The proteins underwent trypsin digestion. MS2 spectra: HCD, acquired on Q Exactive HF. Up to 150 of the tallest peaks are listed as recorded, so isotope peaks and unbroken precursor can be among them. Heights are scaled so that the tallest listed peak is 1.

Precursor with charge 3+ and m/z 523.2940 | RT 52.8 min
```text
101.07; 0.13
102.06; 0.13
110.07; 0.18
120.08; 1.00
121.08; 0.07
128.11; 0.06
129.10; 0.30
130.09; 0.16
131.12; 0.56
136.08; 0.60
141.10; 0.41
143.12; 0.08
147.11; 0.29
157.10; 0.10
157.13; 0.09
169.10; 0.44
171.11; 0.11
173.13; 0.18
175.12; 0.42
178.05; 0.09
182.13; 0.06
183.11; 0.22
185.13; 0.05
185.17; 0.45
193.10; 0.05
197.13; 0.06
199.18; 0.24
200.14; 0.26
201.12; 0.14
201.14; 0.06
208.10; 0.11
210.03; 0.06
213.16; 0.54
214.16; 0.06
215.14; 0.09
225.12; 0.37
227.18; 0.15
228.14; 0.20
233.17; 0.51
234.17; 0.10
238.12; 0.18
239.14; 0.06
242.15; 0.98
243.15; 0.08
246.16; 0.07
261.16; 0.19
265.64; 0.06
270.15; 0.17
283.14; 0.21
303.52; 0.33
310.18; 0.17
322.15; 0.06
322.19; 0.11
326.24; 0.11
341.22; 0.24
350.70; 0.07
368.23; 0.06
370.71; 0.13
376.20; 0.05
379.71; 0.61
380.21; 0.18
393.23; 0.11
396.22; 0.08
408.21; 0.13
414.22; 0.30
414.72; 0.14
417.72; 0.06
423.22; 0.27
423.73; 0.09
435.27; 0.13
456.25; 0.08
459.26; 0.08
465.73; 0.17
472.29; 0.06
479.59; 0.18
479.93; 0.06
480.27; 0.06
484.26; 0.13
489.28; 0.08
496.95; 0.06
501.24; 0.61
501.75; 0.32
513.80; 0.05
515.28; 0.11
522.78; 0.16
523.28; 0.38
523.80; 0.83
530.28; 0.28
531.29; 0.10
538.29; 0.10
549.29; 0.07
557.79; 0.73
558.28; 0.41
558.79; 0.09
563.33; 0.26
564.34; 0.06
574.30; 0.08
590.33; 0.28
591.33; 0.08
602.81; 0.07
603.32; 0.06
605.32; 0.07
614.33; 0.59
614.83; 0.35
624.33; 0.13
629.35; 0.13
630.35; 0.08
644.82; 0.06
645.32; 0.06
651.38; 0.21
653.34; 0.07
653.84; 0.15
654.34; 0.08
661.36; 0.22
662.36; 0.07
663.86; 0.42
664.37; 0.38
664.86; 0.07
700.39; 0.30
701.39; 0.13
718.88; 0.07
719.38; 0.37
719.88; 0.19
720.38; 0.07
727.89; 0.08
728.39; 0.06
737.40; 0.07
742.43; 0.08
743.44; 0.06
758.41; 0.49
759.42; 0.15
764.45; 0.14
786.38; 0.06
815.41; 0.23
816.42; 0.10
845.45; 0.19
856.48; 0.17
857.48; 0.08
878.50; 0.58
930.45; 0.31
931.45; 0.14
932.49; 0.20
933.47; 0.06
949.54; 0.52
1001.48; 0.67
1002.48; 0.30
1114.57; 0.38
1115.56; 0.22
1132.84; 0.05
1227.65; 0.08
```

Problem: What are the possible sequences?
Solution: IQVLLADDHQLFR
Confidence: almost certain, 99%
Runners-up: nothing close

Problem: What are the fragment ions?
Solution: 101.07: immonium Q | 110.07: immonium H | 120.08: immonium F | 121.08: immonium F 13C | 175.12: y1 | 214.16: a2 | 225.12: b2-NH3 | 242.15: b2 | 243.15: b2 13C | 322.19: y2 | 326.24: int. VLL | 341.22: b3 | 350.70: y5(2+) | 408.21: y6(2+) | 435.27: y3 | 465.73: y7(2+) | 501.24: y8(2+) | 501.75: y8(2+) 13C | 557.79: y9(2+) | 558.28: y9(2+) 13C | 558.79: y9(2+) 13C2 | 563.33: y4 | 564.34: y4 13C | 605.32: y10-H2O(2+) | 614.33: y10(2+) | 614.83: y10(2+) 13C | 663.86: y11(2+) | 664.37: y11(2+) 13C | 664.86: y11(2+) 13C2 | 700.39: y5 | 701.39: y5 13C | 718.88: y12-H2O(2+) | 719.38: y12-NH3(2+) | 719.88: y12-NH3(2+) 13C | 720.38: y12-NH3(2+) 13C2 | 727.89: y12(2+) | 728.39: y12(2+) 13C | 815.41: y6 | 816.42: y6 13C | 930.45: y7 | 931.45: y7 13C | 1001.48: y8 | 1002.48: y8 13C | 1114.57: y9 | 1227.65: y10
Probably co-isolated: LSSPATLNSR (2+, m/z 523.29): 201.12: b2 | 376.20: y3 | 456.25: b5 | 489.28: y4 | 590.33: y5 | 661.36: y6 | 758.41: y7 | 845.45: y8